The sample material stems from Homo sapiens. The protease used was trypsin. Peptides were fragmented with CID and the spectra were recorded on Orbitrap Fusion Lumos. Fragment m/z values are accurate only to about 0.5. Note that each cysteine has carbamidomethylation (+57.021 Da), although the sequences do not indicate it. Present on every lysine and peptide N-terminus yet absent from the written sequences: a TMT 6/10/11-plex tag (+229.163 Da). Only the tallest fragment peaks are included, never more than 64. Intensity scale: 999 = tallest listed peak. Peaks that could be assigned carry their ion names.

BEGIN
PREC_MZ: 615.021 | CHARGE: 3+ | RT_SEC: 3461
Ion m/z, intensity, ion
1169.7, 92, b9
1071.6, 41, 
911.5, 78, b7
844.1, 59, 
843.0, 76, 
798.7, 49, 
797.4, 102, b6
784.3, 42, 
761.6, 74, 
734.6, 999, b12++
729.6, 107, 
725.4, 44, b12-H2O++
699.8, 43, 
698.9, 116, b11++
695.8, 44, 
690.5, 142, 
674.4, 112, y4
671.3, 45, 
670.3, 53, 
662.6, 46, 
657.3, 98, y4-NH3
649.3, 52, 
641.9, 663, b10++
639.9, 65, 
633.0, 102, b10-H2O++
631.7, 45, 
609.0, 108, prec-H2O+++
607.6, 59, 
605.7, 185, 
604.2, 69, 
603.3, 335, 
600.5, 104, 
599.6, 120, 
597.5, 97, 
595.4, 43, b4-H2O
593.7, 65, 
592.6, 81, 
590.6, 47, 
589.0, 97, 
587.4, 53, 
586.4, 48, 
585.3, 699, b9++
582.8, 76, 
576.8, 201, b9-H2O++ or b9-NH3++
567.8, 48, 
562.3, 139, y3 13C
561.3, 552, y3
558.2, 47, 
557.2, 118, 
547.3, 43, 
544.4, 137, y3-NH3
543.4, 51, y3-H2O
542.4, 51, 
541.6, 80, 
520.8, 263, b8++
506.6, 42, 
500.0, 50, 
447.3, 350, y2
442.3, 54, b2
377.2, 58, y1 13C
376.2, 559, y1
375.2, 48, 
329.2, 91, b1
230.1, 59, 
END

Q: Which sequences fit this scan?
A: VLGNPSNEELNAK, very high

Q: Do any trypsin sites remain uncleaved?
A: Missed cleavages: none.

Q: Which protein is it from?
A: Myosin light chain 1/3, skeletal muscle isoform (MYL1, P05976), residues 94 to 106.